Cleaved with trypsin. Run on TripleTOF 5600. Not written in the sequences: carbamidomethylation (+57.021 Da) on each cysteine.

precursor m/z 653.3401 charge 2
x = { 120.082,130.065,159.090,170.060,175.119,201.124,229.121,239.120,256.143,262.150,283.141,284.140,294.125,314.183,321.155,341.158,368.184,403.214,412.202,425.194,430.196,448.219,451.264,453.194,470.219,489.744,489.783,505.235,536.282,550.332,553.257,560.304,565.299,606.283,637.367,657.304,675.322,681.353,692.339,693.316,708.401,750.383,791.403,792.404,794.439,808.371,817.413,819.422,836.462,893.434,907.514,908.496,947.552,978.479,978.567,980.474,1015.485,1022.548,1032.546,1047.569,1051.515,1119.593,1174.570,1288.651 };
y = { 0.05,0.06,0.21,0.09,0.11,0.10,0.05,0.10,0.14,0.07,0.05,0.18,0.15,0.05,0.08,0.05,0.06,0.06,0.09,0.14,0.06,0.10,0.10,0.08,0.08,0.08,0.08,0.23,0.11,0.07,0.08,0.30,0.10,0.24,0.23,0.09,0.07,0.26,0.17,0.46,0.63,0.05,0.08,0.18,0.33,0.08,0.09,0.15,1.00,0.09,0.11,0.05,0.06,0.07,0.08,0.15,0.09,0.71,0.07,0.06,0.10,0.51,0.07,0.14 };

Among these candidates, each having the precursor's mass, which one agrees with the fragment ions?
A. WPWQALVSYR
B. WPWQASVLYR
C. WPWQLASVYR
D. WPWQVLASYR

WPWQASVLYR, option B.

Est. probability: 0.99
Peak labels: {"836.46": "y_7", "1022.55": "y_8", "708.40": "y_6", "1119.59": "y_9", "560.30": "y_9++", "637.37": "y_5", "159.09": "immonium W", "284.14": "b_2", "256.14": "a_2", "175.12": "y_1", "451.26": "y_3", "321.16": "y_2-NH3", "470.22": "b_3", "550.33": "y_4"}